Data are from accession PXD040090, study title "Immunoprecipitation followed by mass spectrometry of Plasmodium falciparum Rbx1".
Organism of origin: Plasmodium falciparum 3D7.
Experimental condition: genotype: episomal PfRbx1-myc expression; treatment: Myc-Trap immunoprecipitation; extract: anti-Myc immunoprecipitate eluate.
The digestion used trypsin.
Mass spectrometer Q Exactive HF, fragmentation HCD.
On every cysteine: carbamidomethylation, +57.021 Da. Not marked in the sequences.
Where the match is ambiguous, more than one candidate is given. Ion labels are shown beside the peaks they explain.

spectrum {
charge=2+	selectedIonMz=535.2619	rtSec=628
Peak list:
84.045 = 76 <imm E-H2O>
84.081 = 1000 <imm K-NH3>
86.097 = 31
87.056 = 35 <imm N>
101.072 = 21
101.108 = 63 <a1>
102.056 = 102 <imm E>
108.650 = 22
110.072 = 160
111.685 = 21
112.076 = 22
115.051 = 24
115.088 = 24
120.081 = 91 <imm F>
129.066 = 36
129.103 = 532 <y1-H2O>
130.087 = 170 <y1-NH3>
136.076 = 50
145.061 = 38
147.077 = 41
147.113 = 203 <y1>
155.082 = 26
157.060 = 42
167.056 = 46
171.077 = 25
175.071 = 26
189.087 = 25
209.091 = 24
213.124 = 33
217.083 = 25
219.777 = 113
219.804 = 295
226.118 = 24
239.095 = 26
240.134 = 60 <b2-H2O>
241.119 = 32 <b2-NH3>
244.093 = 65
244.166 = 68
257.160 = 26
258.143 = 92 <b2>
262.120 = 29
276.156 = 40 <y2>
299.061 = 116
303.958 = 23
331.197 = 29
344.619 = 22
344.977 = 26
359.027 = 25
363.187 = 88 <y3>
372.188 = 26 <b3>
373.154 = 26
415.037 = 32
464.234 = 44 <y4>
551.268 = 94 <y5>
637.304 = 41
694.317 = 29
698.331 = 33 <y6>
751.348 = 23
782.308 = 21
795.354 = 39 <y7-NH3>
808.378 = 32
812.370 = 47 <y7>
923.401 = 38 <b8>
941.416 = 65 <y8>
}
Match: KENFSTSEK, firm, 99%
PTMs: none
Bond coverage: 8 of 8
Source protein: Rab3 GTPase-activating protein non-catalytic subunit, putative (PF3D7_1016200, Q8IJN4)
Position in protein: 339-347
Species: Plasmodium falciparum
Neutral mass: 1068.509 Da
Residues whose order the peaks leave open: none